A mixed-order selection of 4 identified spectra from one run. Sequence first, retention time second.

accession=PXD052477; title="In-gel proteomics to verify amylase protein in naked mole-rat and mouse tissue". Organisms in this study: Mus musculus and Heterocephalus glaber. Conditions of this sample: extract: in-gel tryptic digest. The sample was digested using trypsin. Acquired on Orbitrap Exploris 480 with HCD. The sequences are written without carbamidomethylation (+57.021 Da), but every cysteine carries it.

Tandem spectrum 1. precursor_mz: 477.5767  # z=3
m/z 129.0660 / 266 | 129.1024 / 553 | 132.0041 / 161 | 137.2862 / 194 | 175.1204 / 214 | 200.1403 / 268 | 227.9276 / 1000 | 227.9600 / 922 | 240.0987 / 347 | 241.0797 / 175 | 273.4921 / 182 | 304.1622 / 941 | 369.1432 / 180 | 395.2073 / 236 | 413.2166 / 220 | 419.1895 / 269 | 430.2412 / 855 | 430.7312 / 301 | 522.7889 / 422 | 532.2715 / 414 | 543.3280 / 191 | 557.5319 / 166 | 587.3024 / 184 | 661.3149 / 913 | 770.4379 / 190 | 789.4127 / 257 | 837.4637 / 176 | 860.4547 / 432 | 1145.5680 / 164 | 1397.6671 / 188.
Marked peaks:
  175.1204 y1
  304.1622 y2
  419.1895 y3
  532.2715 y4
  661.3149 y5
  789.4127 y6
  395.2073 y6++
  860.4547 y7
  430.7312 y7++
  522.7889 y9++
  587.3024 y10++
  240.0987 b2-H2O
  241.0797 b2-NH3
  369.1432 b3-H2O
  200.1403 int. AK
Potential peptides: {"EQEALAKELDER": "firm, 99%"}
RT: 28.4 min

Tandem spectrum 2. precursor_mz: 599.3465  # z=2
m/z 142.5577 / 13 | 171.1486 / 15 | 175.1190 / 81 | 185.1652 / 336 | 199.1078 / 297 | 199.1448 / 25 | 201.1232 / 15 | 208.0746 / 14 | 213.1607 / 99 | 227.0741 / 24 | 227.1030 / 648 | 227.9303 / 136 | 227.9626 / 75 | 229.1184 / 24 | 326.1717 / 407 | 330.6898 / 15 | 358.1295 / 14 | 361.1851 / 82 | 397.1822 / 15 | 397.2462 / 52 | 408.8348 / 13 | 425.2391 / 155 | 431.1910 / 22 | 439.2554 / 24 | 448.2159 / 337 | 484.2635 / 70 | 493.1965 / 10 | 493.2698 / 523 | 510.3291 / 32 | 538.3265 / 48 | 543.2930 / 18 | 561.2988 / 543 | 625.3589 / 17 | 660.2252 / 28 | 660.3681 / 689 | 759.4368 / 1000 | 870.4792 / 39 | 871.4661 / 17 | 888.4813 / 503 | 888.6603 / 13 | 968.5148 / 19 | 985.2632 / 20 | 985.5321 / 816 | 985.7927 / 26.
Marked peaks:
  175.1190 y1
  361.1851 y3
  448.2159 y4
  561.2988 y5
  660.3681 y6
  330.6898 y6++
  759.4368 y7
  888.4813 y8
  985.5321 y9
  493.2698 y9++
  213.1607 b2
  439.2554 b4
  538.3265 b5
  431.1910 y4-NH3
  543.2930 y5-H2O
  968.5148 y9-NH3
  484.2635 y9-H2O++
  185.1652 a2
  510.3291 a5
  171.1486 int. VV-CO
  199.1078 int. PE-CO
  199.1448 int. VV
  201.1232 int. LS
  227.1030 int. PE
  229.1184 int. EV
  326.1717 int. VPE
  425.2391 int. VPEV
  625.3589 int. PEVVLS
Potential peptides: {"LVPEVVLSGER": "firm, 99%"}
RT: 40.4 min

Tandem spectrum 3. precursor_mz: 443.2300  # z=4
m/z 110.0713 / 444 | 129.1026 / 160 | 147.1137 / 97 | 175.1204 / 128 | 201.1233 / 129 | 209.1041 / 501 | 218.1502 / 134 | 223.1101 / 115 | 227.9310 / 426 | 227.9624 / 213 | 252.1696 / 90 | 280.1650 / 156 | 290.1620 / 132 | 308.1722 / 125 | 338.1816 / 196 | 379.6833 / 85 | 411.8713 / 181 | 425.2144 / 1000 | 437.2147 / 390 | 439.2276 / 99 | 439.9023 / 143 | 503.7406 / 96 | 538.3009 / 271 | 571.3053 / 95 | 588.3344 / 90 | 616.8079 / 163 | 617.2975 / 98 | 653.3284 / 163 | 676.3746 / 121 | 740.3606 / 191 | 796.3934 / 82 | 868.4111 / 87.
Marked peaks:
  175.1204 y1
  338.1816 y2
  425.2144 y3
  538.3009 y4
  653.3284 y5
  740.3606 y6
  868.4111 y7
  209.1041 b2
  308.1722 b3
  437.2147 b4
  616.8079 b11++
  290.1620 b3-H2O
  201.1233 int. VT
  110.0713 imm. H
Potential peptides: {"HAVEVTKHQSDISYR": "firm, 99%"}
RT: 17.6 min

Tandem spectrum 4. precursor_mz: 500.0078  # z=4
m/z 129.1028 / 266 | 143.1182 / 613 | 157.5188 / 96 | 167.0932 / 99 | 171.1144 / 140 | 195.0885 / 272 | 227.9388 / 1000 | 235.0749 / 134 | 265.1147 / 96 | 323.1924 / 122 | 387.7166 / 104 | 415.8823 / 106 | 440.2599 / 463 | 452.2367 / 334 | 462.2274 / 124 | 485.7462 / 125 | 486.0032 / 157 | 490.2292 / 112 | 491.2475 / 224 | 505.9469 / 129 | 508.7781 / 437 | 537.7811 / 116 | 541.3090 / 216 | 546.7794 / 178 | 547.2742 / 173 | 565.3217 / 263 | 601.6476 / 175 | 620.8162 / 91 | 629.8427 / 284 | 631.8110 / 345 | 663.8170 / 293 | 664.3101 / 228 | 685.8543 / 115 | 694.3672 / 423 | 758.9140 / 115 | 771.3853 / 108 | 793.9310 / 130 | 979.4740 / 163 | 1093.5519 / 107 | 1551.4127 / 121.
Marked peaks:
  323.1924 y5++
  387.7166 y6++
  452.2367 y7++
  508.7781 y8++
  565.3217 y9++
  629.8427 y10++
  694.3672 y11++
  505.9469 y12+++
  793.9310 y13++
  601.6476 y15+++
  195.0885 b2
  685.8543 y11-NH3++
  167.0932 a2
Potential peptides: {"GHSEAKEEILEEQRSVR": "firm, 99%"}
RT: 21.7 min